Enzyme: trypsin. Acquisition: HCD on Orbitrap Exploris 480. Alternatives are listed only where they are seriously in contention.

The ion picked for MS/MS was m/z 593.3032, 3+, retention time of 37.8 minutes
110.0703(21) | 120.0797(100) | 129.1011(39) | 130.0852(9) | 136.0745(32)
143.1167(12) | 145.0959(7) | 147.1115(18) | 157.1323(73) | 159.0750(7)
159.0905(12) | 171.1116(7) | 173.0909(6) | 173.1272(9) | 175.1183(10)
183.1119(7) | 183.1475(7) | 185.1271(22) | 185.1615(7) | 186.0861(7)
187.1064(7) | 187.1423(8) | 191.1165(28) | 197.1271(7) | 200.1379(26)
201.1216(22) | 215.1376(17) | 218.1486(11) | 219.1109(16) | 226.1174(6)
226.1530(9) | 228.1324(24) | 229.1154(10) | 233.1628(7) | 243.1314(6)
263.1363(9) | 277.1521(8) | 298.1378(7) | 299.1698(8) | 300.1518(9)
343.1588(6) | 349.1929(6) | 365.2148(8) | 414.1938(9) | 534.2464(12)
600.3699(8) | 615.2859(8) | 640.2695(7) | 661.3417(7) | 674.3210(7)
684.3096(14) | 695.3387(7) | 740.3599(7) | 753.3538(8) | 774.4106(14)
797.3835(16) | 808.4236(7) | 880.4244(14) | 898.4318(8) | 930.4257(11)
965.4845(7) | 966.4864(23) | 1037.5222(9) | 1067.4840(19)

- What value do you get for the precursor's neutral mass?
  1776.888 Da, which is the difference m/z − 1.00728 multiplied by 3.

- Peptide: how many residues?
  16 residues.

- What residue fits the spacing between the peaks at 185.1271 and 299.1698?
  Subtraction gives 114.0427, which matches the residue mass of asparagine (N) (114.0429).

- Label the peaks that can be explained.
  - 147.1115: y1 +K
- 218.1486: y2 +A
- 615.2859: y5 +HEM
- 930.4257: y8 +DTV
- 1067.4840: y9 +H
- 534.2464: y9++
- 740.3599: y13++
- 797.3835: y14++ +N
- 185.1271: b2 +AL
- 299.1698: b3 +N
- 129.1011: y1-H2O
- 130.0852: y1-NH3
- 200.1379: y2-H2O
- 201.1216: y2-NH3
- 157.1323: a2
- 300.1518: internal LDA
- 343.1588: internal NLD
- 414.1938: internal NLDA
- 110.0703: imm. H

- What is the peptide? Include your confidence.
  ALNLDAIHDTVHEMAK
Estimated confidence: 99%

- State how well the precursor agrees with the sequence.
  Calculated m/z: 593.3016; error: +2.8 ppm.

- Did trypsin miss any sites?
  None were missed.

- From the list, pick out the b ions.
  b2 and b3.